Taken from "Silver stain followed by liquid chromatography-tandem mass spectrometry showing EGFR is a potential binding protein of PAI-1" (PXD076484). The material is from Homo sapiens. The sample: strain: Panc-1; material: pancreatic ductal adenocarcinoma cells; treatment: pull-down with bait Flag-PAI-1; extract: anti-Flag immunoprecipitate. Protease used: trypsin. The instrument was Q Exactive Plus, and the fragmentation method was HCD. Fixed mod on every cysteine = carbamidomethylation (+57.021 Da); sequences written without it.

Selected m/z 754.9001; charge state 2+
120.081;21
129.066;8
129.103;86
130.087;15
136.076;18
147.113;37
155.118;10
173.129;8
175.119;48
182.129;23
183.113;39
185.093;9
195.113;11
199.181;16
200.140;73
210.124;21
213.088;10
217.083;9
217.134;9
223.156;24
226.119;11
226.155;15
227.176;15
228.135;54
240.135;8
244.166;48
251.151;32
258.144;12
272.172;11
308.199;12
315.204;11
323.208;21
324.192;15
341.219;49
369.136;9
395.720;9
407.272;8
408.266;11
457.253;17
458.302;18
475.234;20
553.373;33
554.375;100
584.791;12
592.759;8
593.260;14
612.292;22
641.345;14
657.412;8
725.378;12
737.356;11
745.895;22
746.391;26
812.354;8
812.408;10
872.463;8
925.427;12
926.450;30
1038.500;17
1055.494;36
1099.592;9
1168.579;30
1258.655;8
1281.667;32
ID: QVLLENSLHCAPK
Estimated confidence: 0.99
PTMs: only the fixed ones
Chemical formula: C65H109N19O20S
Calculated monoisotopic mass: 1507.7817 Da
Precursor mass error: +2.6 ppm
Intensity explained: 57%
Cleavages seen: 11 of 12
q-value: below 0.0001
Protein's organism: Homo sapiens
Measured neutral mass: 1507.786 Da
Ion assignments:
ion	m/z
y1-H2O	129.103
y1-NH3	130.087
y1	147.113
int LL-CO	199.181
a2	200.140
b2-H2O	210.124
int LH-CO	223.156
y2-H2O	226.155
int LL	227.176
b2	228.135
y2	244.166
int LH	251.151
y3	315.204
b3-H2O	323.208
b3-NH3	324.192
b3	341.219
int HCA	369.136
y4	475.234
y10²⁺	584.791
y5	612.292
y6	725.378
p-H2O²⁺	745.895
p-NH3²⁺	746.391
y7	812.408
y8	926.450
y9	1055.494
y10	1168.579
y11	1281.667